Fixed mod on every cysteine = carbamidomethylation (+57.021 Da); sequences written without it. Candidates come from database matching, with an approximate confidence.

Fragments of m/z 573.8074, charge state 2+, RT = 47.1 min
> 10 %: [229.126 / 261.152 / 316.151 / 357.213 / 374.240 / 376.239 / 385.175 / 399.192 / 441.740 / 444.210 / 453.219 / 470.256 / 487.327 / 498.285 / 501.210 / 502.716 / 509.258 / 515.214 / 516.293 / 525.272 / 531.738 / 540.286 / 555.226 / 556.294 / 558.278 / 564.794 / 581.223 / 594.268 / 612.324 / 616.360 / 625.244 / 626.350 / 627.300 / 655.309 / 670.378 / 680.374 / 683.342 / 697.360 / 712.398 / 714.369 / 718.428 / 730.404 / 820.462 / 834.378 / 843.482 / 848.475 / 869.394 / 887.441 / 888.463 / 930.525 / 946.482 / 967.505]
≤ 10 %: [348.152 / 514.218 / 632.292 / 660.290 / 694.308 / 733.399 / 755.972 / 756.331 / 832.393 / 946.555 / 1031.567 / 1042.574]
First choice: DTSLDQLLNK [very high]
Modified residues: none | Chemical formula: C48H83N13O19 | Calculated mass: 1145.5928 Da | Matched intensity: 43% | From protein: Uncharacterized protein (CHLRE_02g077200v5, A0A2K3E093) | Protein positions: 14-23 | Protein's organism: Chlamydomonas reinhardtii
Fragment assignments: y8 (930.525), y7 (843.482), y6 (730.404), y3 (374.240), y4 (487.327), y6-H2O (712.398), int(SLDQ) (444.210), b4-H2O (399.192), y9(2+) (516.293), y2 (261.152), int(SLD) (316.151), p-H2O(2+) (564.794), y3-NH3 (357.213), b5-H2O (514.218), b6 (660.290), b7-NH3 (756.331), a6 (632.292), y9 (1031.567)

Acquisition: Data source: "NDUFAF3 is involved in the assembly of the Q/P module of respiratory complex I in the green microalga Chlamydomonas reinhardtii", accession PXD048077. The sample was prepared from Chlamydomonas reinhardtii. The sample: material: purified mitochondria; extract: immunoprecipitation eluate. The peptides result from digestion with trypsin. These spectra were measured on Q Exactive.